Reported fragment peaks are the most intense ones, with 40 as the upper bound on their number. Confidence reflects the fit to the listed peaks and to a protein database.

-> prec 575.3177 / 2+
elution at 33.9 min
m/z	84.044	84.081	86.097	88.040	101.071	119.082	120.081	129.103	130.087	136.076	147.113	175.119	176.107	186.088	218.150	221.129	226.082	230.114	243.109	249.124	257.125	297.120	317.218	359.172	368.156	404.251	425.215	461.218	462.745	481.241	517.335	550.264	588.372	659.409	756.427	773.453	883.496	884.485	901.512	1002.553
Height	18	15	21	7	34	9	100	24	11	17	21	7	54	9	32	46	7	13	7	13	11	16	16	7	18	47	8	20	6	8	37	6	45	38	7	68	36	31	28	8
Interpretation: FTQNAALSVAK
Probability correct: 99%
PTMs: none | Calculated mass: 1148.6190 Da | Explained intensity: 80% | Source protein: Chromosomal replication initiator protein DnaA (dnaA, A0A0B7GSL8)
Assigned peaks: y1 at 147.113 | y2 at 218.150 | y3 at 317.218 | y4 at 404.251 | y5 at 517.335 | y6 at 588.372 | y7 at 659.409 | y8 at 773.453 | y9 at 901.512 | y10 at 1002.553 | b2 at 249.124 | y1-H2O at 129.103 | y1-NH3 at 130.087 | y8-NH3 at 756.427 | y9-H2O at 883.496 | y9-NH3 at 884.485 | b3-H2O at 359.172 | a2 at 221.129 | int NA at 186.088 | int TQ at 230.114 | int QN at 243.109 | int NAA at 257.125 | imm(Q-NH3) at 84.044 | imm(K-NH3) at 84.081 | imm(L/I) at 86.097 | imm(Q) at 101.071 | imm(F) at 120.081

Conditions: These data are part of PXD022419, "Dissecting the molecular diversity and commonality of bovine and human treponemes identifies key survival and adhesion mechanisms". Conditions of this sample: organism: Treponema phagedenis; material: cell pellet. Proteolysis was carried out with trypsin. Recorded on Q Exactive.